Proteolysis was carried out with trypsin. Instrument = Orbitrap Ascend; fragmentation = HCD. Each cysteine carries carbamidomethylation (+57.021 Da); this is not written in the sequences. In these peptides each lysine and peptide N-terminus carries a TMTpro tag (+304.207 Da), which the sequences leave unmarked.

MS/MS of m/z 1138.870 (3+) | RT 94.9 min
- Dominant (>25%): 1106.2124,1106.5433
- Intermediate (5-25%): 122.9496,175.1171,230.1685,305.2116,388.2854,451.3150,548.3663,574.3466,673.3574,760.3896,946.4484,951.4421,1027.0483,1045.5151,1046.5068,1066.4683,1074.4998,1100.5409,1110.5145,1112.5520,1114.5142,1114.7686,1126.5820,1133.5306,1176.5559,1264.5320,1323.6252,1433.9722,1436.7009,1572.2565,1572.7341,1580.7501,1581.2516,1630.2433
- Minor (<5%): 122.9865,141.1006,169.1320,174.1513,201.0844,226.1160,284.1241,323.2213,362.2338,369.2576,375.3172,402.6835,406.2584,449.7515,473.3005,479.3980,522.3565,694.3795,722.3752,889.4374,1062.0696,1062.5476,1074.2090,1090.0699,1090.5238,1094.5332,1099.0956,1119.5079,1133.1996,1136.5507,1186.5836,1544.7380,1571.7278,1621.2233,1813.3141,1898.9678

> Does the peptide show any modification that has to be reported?
Yes (phosphorylation on S9).

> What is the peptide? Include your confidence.
TCGVNDDES(+79.97)PSKIFMVGESPQVSSR (firm, 99%)

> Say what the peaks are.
{"y1": 175.1171, "tag ion": 305.2116, "b1": 406.2584, "y6": 673.3574, "a4": 694.3795, "b4": 722.3752, "y7": 760.3896, "y8": 889.4374, "y9": 946.4484, "b6": 951.4421, "y16^2": 1027.0483, "y10": 1045.5151, "b7": 1066.4683, "precursor-H3PO4^3": 1106.2124, "precursor-H3PO4^3 M+1": 1106.5433, "precursor-NH3^3": 1133.1996, "precursor-NH3^3 M+1": 1133.5306, "b15-H3PO4^2": 1136.5507, "y11": 1176.5559, "b9-H3PO4": 1264.5320, "y12": 1323.6252, "y13": 1436.7009}

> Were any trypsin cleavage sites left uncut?
1, after K12.

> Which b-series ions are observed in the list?
b1, b4, b6 and b7.

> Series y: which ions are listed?
y1, y6, y7, y8, y9, y10, y11, y12, y13 and y16.

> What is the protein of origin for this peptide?
DNA helicase B (HELB, Q8NG08, Homo sapiens), residues 1040 to 1064.